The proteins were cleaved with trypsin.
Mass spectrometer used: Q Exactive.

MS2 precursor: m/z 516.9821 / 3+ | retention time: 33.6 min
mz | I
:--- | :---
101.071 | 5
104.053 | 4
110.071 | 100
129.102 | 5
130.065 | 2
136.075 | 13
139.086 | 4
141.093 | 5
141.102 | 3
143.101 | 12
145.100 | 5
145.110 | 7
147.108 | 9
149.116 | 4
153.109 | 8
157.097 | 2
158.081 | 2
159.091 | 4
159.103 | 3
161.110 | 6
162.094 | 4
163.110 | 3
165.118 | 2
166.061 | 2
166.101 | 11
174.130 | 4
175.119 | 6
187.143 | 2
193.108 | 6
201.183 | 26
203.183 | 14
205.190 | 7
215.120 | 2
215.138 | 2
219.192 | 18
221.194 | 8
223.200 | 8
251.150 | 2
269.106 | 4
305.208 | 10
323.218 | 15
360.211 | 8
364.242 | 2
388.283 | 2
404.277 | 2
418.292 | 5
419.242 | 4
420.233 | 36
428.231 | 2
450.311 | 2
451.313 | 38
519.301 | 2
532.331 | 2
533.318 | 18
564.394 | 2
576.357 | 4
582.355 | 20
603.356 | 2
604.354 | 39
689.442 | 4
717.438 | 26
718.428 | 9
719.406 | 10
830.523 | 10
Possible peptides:
1. (itraq8)-DIALLHMK(itraq8) 99%
Molecular formula: C56[13C]14H121N17[15N]2O17S | Calculated mass: 1547.9319 Da | Intensity explained: 55% | Bonds covered: 7 of 7 | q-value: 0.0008 | Precursor neutral mass: 1547.924 Da | Residues the ladder does not order: none
Peak annotations: 104.053 (M immonium), 110.071 (H immonium), 251.150 (LH internal), 269.106 (HM internal), 305.208 (tag ion), 360.211 (y3(2+)), 420.233 (b1), 451.313 (y1), 533.318 (b2), 576.357 (a3), 582.355 (y2), 604.354 (b3), 689.442 (a4), 717.438 (b4), 719.406 (y3), 830.523 (b5)